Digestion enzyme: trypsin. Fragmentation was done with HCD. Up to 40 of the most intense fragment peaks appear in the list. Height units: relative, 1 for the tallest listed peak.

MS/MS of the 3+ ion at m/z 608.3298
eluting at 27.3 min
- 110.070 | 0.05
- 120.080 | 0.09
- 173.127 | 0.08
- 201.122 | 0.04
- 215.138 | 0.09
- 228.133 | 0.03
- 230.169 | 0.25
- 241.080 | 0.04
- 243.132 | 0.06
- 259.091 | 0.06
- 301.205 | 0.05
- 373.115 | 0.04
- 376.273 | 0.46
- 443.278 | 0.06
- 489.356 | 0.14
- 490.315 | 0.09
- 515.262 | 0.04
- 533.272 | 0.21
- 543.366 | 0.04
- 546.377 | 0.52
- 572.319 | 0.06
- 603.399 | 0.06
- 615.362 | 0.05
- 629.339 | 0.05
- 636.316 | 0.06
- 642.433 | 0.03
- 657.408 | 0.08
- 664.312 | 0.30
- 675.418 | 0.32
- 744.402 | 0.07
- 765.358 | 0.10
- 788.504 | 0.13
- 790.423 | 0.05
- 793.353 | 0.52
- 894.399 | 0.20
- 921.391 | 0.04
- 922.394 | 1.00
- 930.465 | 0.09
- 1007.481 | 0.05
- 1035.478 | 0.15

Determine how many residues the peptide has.
The peptide is 12 residues long.

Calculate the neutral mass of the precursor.
By the relation M = (m/z − 1.00728) × 3, M is 1821.968 Da.

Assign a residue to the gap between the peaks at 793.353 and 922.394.
They sit 129.041 apart, and that matches glutamate (E) (residue mass 129.043).

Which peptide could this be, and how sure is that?
[TMT6plex]-DSTMEEILEGLK[TMT6plex], 99%

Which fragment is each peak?
376.273 y(1)
489.356 y(2)
546.377 y(3)
675.418 y(4)
788.504 y(5)
533.272 b(3)
664.312 b(4)
793.353 b(5)
922.394 b(6)
1035.478 b(7)
657.408 y(4)-H2O
515.262 b(3)-H2O
636.316 a(4)
765.358 a(5)
894.399 a(6)
1007.481 a(7)
215.138 int(EI-CO)
241.080 int(EE-H2O)
243.132 int(EI)
259.091 int(EE)
230.169 whole tag

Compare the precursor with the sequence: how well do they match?
Computed m/z 608.3339, giving -6.8 ppm error.

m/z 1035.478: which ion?
The signal at m/z 1035.478 is annotated b(7): the first 7 residues (DSTMEEI), charge 1+.

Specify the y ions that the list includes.
y1, y2, y3, y4 and y5.